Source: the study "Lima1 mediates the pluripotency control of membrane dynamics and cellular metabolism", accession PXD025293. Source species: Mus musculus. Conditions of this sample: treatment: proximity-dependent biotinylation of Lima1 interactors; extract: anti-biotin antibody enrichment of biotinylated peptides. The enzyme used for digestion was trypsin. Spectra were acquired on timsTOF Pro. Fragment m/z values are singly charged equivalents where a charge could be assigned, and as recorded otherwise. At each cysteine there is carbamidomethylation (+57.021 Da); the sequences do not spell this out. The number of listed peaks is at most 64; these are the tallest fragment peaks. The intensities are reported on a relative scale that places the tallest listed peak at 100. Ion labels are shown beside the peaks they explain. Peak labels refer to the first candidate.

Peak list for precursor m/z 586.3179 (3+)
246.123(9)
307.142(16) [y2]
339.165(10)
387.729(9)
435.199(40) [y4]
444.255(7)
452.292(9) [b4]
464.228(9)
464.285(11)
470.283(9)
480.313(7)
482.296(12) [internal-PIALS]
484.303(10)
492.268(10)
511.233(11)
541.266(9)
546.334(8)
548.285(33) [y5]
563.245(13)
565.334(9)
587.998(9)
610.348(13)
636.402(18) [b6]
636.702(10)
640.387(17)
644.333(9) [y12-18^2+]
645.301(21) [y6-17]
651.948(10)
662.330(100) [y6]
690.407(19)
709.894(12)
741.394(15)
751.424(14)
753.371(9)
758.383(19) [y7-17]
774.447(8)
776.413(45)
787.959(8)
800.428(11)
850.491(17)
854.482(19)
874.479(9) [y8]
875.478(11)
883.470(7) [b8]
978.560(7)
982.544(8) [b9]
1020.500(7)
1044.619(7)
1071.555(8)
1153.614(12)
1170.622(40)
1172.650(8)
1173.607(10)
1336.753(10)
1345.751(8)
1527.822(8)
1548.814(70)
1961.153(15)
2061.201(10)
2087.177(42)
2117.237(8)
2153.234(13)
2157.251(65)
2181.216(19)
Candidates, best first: {"LQPIALSCVLNIGACK": "near certain, 99%"}
Mods: only the fixed ones
Matched intensity: 28%
Protein's organism: Mus musculus
Residues whose order the peaks leave open: L1-I4, A5-L6, S7-C8, G13-A14, C15-K16